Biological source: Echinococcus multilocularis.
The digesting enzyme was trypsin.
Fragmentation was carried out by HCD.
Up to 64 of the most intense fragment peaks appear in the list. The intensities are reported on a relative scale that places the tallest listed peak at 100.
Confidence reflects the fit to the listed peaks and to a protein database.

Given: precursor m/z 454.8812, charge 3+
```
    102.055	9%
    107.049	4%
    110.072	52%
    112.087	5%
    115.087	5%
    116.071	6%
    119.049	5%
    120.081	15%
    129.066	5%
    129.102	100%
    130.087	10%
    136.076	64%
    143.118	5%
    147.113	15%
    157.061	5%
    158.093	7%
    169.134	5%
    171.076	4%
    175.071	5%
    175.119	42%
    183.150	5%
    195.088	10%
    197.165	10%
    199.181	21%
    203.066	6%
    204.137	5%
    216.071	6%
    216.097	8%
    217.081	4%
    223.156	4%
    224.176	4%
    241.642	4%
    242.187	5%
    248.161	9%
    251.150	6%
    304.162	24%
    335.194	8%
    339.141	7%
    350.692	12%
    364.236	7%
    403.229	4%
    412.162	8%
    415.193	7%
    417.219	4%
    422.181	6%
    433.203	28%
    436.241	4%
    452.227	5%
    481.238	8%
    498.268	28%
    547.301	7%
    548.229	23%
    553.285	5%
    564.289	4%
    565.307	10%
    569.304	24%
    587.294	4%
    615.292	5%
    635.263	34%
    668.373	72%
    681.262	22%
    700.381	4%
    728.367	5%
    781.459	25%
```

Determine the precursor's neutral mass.
1361.622 Da [(m/z − 1.00728) × 3].

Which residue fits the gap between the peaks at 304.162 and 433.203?
The two peaks differ by 129.041; this matches glutamate (E), residue mass 129.043.

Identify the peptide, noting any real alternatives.
IIHGSGYSDEER, probability 99%

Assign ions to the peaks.
102.06 is imm E; 110.07 is imm H; 112.09 is imm R-NH3; 136.08 is imm Y; 158.09 is y1-NH3; 175.12 is y1; 199.18 is a2; 304.16 is y2; 339.14 is int. HGSG; 364.24 is b3; 415.19 is y3-H2O; 433.20 is y3; 547.30 is b6-H2O; 548.23 is y4; 565.31 is b6; 635.26 is y5; 700.38 is a7; 728.37 is b7

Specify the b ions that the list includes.
b3, b6 and b7.

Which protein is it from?
Guanine nucleotide-binding protein subunit alpha (EmuJ_000305900, A0A068XV66), residues 55 to 66.